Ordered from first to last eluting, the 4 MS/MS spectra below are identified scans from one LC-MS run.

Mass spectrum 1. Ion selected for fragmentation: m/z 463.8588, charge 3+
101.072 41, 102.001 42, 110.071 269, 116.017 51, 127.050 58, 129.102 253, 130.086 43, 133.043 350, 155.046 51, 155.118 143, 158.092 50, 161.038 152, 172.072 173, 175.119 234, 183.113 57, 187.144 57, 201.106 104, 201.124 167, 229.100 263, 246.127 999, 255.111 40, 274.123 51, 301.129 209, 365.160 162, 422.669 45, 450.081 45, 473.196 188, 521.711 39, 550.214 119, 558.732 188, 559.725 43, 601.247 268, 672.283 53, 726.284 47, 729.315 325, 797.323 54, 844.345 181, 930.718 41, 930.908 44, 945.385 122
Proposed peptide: C[+57.0215]LGNTDGAHC[+57.0215]ER, probability 99%
Peak labels:
101.072 41 n/a, 102.001 42 n/a, 110.071 269 imm H, 116.017 51 n/a, 127.050 58 n/a, 129.102 253 n/a, 130.086 43 n/a, 133.043 350 a1, 155.046 51 n/a, 155.118 143 n/a, 158.092 50 y1-NH3, 161.038 152 n/a, 172.072 173 internal-GN, 175.119 234 y1, 183.113 57 n/a, 187.144 57 n/a, 201.106 104 n/a, 201.124 167 n/a, 229.100 263 n/a, 246.127 999 a2, 255.111 40 n/a, 274.123 51 b2, 301.129 209 y4(2+), 365.160 162 y6(2+), 422.669 45 y7(2+), 450.081 45 n/a, 473.196 188 y8(2+), 521.711 39 y9-NH3(2+), 550.214 119 y10-NH3(2+), 558.732 188 y10(2+), 559.725 43 n/a, 601.247 268 y4, 672.283 53 y5, 726.284 47 n/a, 729.315 325 y6, 797.323 54 n/a, 844.345 181 y7, 930.718 41 n/a, 930.908 44 n/a, 945.385 122 y8

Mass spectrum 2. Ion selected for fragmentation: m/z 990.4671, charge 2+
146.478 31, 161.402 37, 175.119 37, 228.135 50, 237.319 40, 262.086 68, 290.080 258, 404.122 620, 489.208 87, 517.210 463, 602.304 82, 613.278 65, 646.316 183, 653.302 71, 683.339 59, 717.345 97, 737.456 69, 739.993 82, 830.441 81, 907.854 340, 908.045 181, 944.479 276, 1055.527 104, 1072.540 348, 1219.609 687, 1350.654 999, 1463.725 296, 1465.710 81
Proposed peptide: C[+57.0215]ENLIMFQNLANEEVR, probability 99%
Peak labels:
146.478 31 n/a, 161.402 37 n/a, 175.119 37 y1, 228.135 50 internal-NL, 237.319 40 n/a, 262.086 68 a2, 290.080 258 b2, 404.122 620 b3, 489.208 87 n/a, 517.210 463 b4, 602.304 82 n/a, 613.278 65 n/a, 646.316 183 y5, 653.302 71 n/a, 683.339 59 n/a, 717.345 97 y6, 737.456 69 n/a, 739.993 82 n/a, 830.441 81 y7, 907.854 340 n/a, 908.045 181 n/a, 944.479 276 y8, 1055.527 104 y9-NH3, 1072.540 348 y9, 1219.609 687 y10, 1350.654 999 y11, 1463.725 296 y12, 1465.710 81 n/a

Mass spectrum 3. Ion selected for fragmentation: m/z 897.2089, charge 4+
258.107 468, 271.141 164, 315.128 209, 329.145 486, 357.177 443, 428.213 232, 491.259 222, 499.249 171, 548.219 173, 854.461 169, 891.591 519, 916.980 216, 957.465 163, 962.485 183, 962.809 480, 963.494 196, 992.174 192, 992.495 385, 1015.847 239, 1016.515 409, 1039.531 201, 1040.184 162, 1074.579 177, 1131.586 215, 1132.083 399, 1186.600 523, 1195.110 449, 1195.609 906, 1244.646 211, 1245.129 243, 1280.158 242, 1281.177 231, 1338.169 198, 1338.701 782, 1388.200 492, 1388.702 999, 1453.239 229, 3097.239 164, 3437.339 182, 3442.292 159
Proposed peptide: GLIDAAAAQTDAVQDALEHLEDHQDKLLLWSAK, probability 90%
Peak labels:
258.107 468 internal-DAA, 271.141 164 internal-AAQ, 315.128 209 internal-QDA, 329.145 486 internal-DAAA, 357.177 443 n/a, 428.213 232 internal-QDAL, 491.259 222 y4, 499.249 171 n/a, 548.219 173 n/a, 854.461 169 n/a, 891.591 519 n/a, 916.980 216 y15(2+), 957.465 163 n/a, 962.485 183 n/a, 962.809 480 n/a, 963.494 196 n/a, 992.174 192 y26(3+), 992.495 385 n/a, 1015.847 239 y27(3+), 1016.515 409 n/a, 1039.531 201 y28(3+), 1040.184 162 n/a, 1074.579 177 n/a, 1131.586 215 n/a, 1132.083 399 n/a, 1186.600 523 y20-NH3(2+), 1195.110 449 y20(2+), 1195.609 906 y20(2+) isotope, 1244.646 211 y21(2+), 1245.129 243 n/a, 1280.158 242 y22(2+), 1281.177 231 n/a, 1338.169 198 n/a, 1338.701 782 n/a, 1388.200 492 y24(2+), 1388.702 999 y24(2+) isotope, 1453.239 229 n/a, 3097.239 164 n/a, 3437.339 182 n/a, 3442.292 159 n/a

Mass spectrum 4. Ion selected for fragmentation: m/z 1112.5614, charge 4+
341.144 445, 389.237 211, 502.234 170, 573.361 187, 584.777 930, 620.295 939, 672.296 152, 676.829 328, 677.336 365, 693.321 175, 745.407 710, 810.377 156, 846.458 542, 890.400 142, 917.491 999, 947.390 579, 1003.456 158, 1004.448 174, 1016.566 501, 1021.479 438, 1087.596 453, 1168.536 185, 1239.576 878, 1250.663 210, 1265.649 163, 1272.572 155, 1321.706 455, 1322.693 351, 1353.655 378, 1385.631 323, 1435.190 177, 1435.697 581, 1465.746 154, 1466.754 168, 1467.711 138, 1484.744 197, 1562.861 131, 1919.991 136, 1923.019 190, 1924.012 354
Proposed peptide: QLQGYC[+57.0215]ASLFAILLPQDPSFQM[+15.9949]PLDLYAYAVATGDALLEK, probability 90%
Peak labels:
341.144 445 internal-PQD, 389.237 211 y3, 502.234 170 n/a, 573.361 187 y5, 584.777 930 n/a, 620.295 939 n/a, 672.296 152 internal-PQDPSF, 676.829 328 n/a, 677.336 365 n/a, 693.321 175 n/a, 745.407 710 y7, 810.377 156 n/a, 846.458 542 y8, 890.400 142 n/a, 917.491 999 y9, 947.390 579 n/a, 1003.456 158 b9-H2O, 1004.448 174 b9-NH3, 1016.566 501 y10, 1021.479 438 b9, 1087.596 453 y11, 1168.536 185 b10, 1239.576 878 b11, 1250.663 210 y12, 1265.649 163 n/a, 1272.572 155 n/a, 1321.706 455 y13, 1322.693 351 n/a, 1353.655 378 n/a, 1385.631 323 n/a, 1435.190 177 y26(2+), 1435.697 581 y26(2+) isotope, 1465.746 154 b13, 1466.754 168 y14-H2O, 1467.711 138 y14-NH3, 1484.744 197 y14, 1562.861 131 n/a, 1919.991 136 n/a, 1923.019 190 y18, 1924.012 354 y18 isotope

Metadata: The biological source of the sample is Homo sapiens. Exosomes secreted by four epithelial ovarian cancer cell lines (OVCAR3, OVCAR433, OVCAR5, SKOV3) were profiled by shotgun proteomics to achieve deep coverage. The exosome proteomes were compared with public exosome data and the NCI 60 cell line proteome; each cell line was sampled at different passages with duplicate injections. The sample: strain: SKOV3; material: exosomes from cell culture; health: epithelial ovarian cancer; method: Q Exactive LC-MS/MS. enzyme=trypsin. Fragmentation was carried out by HCD.